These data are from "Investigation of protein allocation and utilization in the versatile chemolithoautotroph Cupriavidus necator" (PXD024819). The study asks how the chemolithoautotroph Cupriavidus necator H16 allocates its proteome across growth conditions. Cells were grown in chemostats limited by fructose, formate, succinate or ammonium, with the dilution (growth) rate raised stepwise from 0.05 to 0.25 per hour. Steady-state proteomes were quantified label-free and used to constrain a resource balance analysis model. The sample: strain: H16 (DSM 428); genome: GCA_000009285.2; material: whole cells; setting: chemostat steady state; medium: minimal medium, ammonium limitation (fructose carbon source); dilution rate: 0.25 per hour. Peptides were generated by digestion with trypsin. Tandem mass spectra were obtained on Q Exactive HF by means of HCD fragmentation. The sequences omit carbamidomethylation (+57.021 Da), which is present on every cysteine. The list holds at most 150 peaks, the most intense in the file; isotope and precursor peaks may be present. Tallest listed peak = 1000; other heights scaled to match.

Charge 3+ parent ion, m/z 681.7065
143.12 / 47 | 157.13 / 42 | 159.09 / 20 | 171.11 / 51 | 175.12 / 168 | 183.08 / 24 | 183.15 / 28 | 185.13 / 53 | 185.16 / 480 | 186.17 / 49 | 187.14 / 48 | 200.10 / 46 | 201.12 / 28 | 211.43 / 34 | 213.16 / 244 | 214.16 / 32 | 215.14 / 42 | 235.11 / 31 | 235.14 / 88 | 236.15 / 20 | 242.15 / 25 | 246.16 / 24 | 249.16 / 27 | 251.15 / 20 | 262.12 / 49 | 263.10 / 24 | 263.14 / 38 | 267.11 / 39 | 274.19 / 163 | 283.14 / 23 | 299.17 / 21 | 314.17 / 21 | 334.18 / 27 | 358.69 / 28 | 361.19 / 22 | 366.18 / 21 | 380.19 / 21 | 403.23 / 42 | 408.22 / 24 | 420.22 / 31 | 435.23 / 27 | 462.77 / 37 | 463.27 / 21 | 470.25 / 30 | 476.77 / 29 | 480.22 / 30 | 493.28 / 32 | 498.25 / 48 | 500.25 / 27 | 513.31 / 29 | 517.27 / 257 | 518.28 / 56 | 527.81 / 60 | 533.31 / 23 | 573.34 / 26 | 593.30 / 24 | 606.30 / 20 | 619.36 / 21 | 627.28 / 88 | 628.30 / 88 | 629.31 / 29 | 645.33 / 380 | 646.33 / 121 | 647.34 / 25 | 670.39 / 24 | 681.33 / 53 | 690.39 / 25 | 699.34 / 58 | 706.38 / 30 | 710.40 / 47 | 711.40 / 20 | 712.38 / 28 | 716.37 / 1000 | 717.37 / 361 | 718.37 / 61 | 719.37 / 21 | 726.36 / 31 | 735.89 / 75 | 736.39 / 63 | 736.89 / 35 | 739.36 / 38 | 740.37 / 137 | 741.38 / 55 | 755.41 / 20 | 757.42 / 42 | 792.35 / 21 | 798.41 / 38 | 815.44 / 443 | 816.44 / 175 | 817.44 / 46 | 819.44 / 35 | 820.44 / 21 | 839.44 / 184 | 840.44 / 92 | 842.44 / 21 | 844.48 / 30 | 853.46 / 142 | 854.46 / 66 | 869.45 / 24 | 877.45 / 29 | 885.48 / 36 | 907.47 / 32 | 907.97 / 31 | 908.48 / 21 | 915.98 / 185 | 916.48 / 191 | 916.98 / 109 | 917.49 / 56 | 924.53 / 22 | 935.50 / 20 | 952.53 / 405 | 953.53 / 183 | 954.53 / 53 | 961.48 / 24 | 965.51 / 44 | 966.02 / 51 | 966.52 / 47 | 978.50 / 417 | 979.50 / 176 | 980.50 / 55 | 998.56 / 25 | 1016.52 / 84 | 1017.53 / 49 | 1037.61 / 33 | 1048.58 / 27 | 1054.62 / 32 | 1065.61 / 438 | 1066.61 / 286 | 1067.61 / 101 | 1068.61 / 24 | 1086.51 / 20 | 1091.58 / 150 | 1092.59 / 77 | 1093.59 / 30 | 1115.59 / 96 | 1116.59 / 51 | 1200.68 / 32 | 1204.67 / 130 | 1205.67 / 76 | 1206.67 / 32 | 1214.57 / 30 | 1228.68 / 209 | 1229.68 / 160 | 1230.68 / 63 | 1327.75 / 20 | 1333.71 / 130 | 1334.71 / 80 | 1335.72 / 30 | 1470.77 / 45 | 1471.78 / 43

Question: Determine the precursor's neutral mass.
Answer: 2042.098 Da, i.e. (m/z − 1.00728) × 3.

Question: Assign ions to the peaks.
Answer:
175.12 → y1
274.19 → y2
403.23 → y3
517.27 → y4
645.33 → y5
716.37 → y6
358.69 → y6 2+
815.44 → y7
408.22 → y7 2+
978.50 → y8
1091.58 → y9
1204.67 → y10
1333.71 → y11
1470.77 → y12
735.89 → y12 2+
842.44 → y14 2+
915.98 → y15 2+
965.51 → y16 2+
213.16 → b2
573.34 → b5
710.40 → b6
839.44 → b7
420.22 → b7 2+
952.53 → b8
476.77 → b8 2+
1065.61 → b9
533.31 → b9 2+
1228.68 → b10
1327.75 → b11
500.25 → y4-NH3
628.30 → y5-NH3
314.17 → y5-H2O 2+
699.34 → y6-NH3
798.41 → y7-NH3
961.48 → y8-NH3
907.47 → y15-NH3 2+
935.50 → b8-NH3
1048.58 → b9-NH3
755.41 → b13-NH3 2+
185.16 → a2
924.53 → a8
1037.61 → a9
1200.68 → a10
143.12 → VA-CO internal
171.11 → VA internal
200.10 → AQ internal
235.14 → YV-CO internal
262.12 → FN internal
263.14 → YV internal
267.11 → HE internal
299.17 → VAQ internal
334.18 → YVA internal
361.19 → VFN internal
366.18 → VHE internal
380.19 → HEL internal
480.22 → NVHE internal
493.28 → HELL internal
498.25 → FNVH internal
186.17 → a2 M+1
214.16 → b2 M+1
236.15 → YV-CO internal M+1
518.28 → y4 M+1
629.31 → y5-NH3 M+1
646.33 → y5 M+1
647.34 → y5 M+2
711.40 → b6 M+1
717.37 → y6 M+1
718.37 → y6 M+2
719.37 → y6 M+3
736.39 → y12 2+ M+1
736.89 → y12 2+ M+2
816.44 → y7 M+1
817.44 → y7 M+2
840.44 → b7 M+1
907.97 → y15-NH3 2+ M+1
916.48 → y15 2+ M+1
916.98 → y15 2+ M+2
917.49 → y15 2+ M+3
953.53 → b8 M+1
954.53 → b8 M+2
966.02 → y16 2+ M+1
966.52 → y16 2+ M+2
979.50 → y8 M+1
980.50 → y8 M+2
1066.61 → b9 M+1
1067.61 → b9 M+2
1068.61 → b9 M+3
1092.59 → y9 M+1
1093.59 → y9 M+2
1205.67 → y10 M+1
1206.67 → y10 M+2
1229.68 → b10 M+1
1230.68 → b10 M+2
1334.71 → y11 M+1
1335.72 → y11 M+2
1471.78 → y12 M+1

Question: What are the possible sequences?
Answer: IVFNVHELLYVAQNEVR - secure, 99%

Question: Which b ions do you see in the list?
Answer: b2, b5, b6, b7, b8, b9, b10 and b11.

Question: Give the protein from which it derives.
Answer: 3-hydroxyacyl-CoA dehydrogenase/enoyl-CoA hydratase family protein (H16_A0461, Q0KEG0), residues 688 to 704.

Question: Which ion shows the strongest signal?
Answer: m/z 716.37 represents y6, namely the last 6 residues (AQNEVR), charge 1+.

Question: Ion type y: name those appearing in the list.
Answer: y1, y2, y3, y4, y5, y6, y7, y8, y9, y10, y11, y12, y14, y15 and y16.